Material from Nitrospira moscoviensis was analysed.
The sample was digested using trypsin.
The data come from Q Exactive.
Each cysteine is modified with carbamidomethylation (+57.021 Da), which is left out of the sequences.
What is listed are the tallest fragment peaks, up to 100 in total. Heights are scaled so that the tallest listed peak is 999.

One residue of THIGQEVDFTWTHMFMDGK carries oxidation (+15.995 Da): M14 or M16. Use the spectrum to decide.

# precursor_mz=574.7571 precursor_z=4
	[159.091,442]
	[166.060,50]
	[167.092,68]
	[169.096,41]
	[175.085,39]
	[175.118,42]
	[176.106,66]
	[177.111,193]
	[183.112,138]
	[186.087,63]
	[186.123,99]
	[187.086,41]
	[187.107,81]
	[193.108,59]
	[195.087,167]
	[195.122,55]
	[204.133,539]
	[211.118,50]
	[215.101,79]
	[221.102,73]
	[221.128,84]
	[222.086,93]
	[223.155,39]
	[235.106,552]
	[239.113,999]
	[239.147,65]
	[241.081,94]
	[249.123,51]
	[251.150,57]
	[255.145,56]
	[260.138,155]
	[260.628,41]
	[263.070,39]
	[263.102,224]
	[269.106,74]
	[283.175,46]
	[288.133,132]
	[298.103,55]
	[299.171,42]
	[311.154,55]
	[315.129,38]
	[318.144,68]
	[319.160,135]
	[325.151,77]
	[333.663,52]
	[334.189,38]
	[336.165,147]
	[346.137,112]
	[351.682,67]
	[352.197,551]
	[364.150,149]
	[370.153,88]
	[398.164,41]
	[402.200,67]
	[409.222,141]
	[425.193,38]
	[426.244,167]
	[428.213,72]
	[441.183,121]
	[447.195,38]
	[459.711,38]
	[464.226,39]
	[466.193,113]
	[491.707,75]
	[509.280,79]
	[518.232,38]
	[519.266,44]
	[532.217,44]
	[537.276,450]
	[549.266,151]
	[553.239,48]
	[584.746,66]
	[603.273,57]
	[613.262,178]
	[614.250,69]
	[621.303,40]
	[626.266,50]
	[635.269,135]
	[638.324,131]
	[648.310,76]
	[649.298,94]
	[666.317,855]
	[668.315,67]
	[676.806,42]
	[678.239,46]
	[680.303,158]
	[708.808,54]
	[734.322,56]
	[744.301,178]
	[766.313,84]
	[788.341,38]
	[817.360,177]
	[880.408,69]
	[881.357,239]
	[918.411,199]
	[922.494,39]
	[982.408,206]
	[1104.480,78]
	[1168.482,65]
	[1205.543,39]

Judged by y4 at 466.193 and y5 at 613.262, the fit is to M16 and not to M14. The site is M16: THIGQEVDFTWTHMFM[Oxidation]DGK.

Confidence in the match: 99%
What each peak is:
239.113: b2
666.317: b6
235.106: int. DF-CO
352.197: b3
204.133: y2
537.276: b5
159.091: imm. W
881.357: y7
263.102: int. DF
982.408: y8
918.411: y8-CH4SO
744.301: y6
613.262: y5
817.360: y7-CH4SO
680.303: y6-CH4SO
260.138: b5-H2O^2
549.266: y5-CH4SO
364.150: int. DFT
319.160: y3
635.269: y10^2
288.133: int. TW
638.324: a6
441.183: y7^2
466.193: y4
346.137: int. DFT-H2O
186.123: y2-H2O
370.153: int. THM
766.313: y12^2
221.128: int. FT-CO
187.107: y2-NH3
215.101: int. VD
509.280: a5
1104.480: y9-CH4SO
325.151: b6-NH3^2
648.310: b6-H2O
491.707: y8^2
269.106: int. HM
221.102: b2-H2O
428.213: int. IGQE
880.408: b8
584.746: y9^2
1168.482: y9
186.087: int. GQ
251.150: int. HI
603.273: y10-CH4SO^2
734.322: y12-CH4SO^2
708.808: y11^2
333.663: b6^2
249.123: int. FT
211.118: a2
626.266: y10-H2O^2
519.266: b5-H2O
676.806: y11-CH4SO^2
299.171: int. IGQ
260.628: b5-NH3^2
263.070: int. M[Oxidation]D
223.155: int. HI-CO
459.711: y8-CH4SO^2
334.189: b3-H2O
425.193: int. WTH
315.129: int. GQE